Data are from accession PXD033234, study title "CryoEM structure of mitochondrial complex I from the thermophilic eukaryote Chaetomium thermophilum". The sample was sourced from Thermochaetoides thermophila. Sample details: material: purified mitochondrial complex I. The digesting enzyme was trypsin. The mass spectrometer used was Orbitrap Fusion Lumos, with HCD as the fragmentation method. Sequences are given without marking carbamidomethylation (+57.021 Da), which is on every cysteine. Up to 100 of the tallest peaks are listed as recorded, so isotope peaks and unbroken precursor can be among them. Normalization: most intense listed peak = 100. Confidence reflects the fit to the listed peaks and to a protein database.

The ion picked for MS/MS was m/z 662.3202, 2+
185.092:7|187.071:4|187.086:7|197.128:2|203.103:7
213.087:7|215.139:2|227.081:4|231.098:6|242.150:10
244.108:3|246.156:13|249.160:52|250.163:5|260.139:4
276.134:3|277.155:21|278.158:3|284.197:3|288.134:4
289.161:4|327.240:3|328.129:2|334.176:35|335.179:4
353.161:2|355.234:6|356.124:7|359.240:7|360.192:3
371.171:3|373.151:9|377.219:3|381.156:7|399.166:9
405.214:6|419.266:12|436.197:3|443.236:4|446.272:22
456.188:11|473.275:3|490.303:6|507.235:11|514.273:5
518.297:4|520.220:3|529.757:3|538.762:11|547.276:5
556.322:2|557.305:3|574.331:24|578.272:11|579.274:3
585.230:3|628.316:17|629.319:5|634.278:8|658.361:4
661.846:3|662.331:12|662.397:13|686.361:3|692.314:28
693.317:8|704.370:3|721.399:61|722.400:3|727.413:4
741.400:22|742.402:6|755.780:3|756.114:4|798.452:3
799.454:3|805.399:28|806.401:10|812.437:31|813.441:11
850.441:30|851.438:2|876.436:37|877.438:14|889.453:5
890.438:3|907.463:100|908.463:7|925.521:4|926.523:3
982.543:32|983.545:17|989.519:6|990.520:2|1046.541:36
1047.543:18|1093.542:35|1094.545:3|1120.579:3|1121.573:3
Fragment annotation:
a2	203.103
b2-H2O	213.087
b2	231.098
y2	246.156
y3	359.240
int. WGE	373.151
b3-H2O	399.166
y4	446.272
b4-H2O	456.188
int. WGEF	520.220
y9-NH3 2+	538.762
y9 2+	547.276
y5-H2O	556.322
y5-NH3	557.305
y5	574.331
b5-H2O	585.230
y6-NH3	704.370
y6	721.399
y6 iso1	722.400
y7	850.441
y7 iso1	851.438
y8-H2O	889.453
y8-NH3	890.438
y8	907.463
y8 iso1	908.463
y9	1093.542
y9 iso1	1094.545
Top candidate: ETWGEFQSIAR (confidence 0.99)
Modifications: none; Formula: C59H86N16O19; Calculated mass: 1322.6255 Da; Precursor mass error: +0.3 ppm; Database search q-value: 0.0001; From protein: Uncharacterized protein (CTHT_0040010, G0S8Q9)
Another precursor seems to contribute: YLGLALNAAM(+15.99)GGR, charge 2, m/z 661.85; its peaks: b2 277.155, y3 289.161, b3 334.176, y4 436.197, y5 507.235, b5 518.297, y6 578.272, y7 692.314, y8 805.399, y9 876.436, y10 989.519, y11 1046.541